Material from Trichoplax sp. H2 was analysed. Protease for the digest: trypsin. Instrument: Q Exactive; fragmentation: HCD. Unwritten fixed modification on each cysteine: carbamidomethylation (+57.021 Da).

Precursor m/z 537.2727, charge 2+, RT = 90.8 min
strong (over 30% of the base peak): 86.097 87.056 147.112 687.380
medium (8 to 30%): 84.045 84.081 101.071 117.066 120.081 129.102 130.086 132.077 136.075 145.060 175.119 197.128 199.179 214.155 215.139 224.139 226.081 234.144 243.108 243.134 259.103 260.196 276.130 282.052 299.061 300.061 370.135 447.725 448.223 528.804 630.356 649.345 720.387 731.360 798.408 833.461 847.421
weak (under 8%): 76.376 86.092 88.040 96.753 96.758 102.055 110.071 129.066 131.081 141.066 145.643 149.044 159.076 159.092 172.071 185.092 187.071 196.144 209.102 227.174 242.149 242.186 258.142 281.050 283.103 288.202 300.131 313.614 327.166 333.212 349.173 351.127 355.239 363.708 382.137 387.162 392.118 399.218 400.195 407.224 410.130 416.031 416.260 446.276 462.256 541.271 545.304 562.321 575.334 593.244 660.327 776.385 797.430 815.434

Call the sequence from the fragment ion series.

The precursor ion (m/z 537.2727, charge 2+) has a neutral mass of 1072.531 Da.

y series read C-terminus first; origin at water plus a proton (19.018):
y1 147.112: +128.094 = K
y2 260.196: +113.084 = L/I
y3 446.276: +186.080 = W
y5 630.356: +184.080 = a gap that could be P + S
y6 687.380: +57.024 = G
y7 815.434: +128.054 = Q
From: last y ion; to: whole peptide (MH+); difference: 258.10 = tentatively E + E

b ions in order from the N-terminus, measured from a proton (1.007):
b2 145.060: +144.053 = a gap that could be G + S
b3 259.103: +114.043 = N
b4 387.162: +128.059 = Q

Combined: [144.053 Da]NQG[184.080 Da]WLK. These steps give only the mass of each gap. L = Leu or Ile.

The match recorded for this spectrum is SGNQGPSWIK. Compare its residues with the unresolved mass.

SG accounts for the 144.053 gap (calc. 144.053).
PS accounts for the 184.080 gap (calc. 184.085).
Total: 1072.530 Da calculated, 1072.531 Da from the precursor.

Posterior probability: 99%
Annotated peaks: [(147.11, "y1+ +K"), (260.20, "y2+ +I"), (446.28, "y3+ +W"), (630.36, "y5+ +PS"), (687.38, "y6+ +G"), (815.43, "y7+ +Q"), (145.06, "b2+ +SG"), (259.10, "b3+ +N"), (387.16, "b4+ +Q"), (129.10, "y1-H2O+"), (130.09, "y1-NH3+"), (242.19, "y2-H2O+"), (797.43, "y7-H2O+"), (798.41, "y7-NH3+"), (399.22, "y7-H2O++"), (370.14, "b4-NH3+"), (117.07, "a2+"), (172.07, "internal-GN"), (185.09, "internal-PS"), (243.11, "internal-NQ"), (300.13, "internal-GNQ"), (84.05, "imm Q-NH3"), (84.08, "imm K-NH3"), (86.10, "imm L/I"), (87.06, "imm N"), (101.07, "imm Q"), (159.09, "imm W")]